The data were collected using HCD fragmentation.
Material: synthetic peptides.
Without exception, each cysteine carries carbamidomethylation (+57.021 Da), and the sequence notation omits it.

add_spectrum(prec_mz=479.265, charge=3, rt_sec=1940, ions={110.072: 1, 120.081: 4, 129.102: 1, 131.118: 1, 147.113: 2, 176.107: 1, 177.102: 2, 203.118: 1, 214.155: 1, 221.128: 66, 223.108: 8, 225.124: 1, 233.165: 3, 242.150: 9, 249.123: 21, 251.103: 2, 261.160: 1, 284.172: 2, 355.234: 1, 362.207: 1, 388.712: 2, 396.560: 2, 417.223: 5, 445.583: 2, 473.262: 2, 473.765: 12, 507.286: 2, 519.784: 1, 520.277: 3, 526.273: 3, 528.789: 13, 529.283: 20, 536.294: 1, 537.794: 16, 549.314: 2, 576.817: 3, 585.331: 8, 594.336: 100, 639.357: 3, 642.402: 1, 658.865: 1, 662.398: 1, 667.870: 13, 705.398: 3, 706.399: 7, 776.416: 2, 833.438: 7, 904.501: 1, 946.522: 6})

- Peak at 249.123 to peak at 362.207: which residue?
  The spacing comes out at 113.084. That corresponds to leucine or isoleucine (L/I), residue mass 113.084.

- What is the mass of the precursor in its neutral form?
  1434.773 Da, calculated as (m/z − 1.00728) × 3.

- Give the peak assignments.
  147.11 = y1 +K, 284.17 = y2 +H, 526.27 = y4 +NQ, 639.36 = y5 +L, 776.42 = y6 +H, 388.71 = y6²⁺, 833.44 = y7 +G, 417.22 = y7²⁺, 946.52 = y8 +I, 473.77 = y8²⁺, 537.79 = y9²⁺ +Q, 594.34 = y10²⁺ +I, 396.56 = y10³⁺, 667.87 = y11²⁺ +F, 445.58 = y11³⁺, 249.12 = b2 +TF, 362.21 = b3 +I, 576.82 = b10²⁺, 129.10 = y1-H2O, 529.28 = y9-NH3²⁺, 221.13 = a2, 473.26 = precursor-H2O³⁺, 214.16 = int. IQ-CO, 233.17 = int. FI-CO, 242.15 = int. IQ, 261.16 = int. FI, 355.23 = int. IQI, 110.07 = imm(H), 120.08 = imm(F)

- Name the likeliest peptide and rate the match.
    TFIQIGHLNQHK [99%]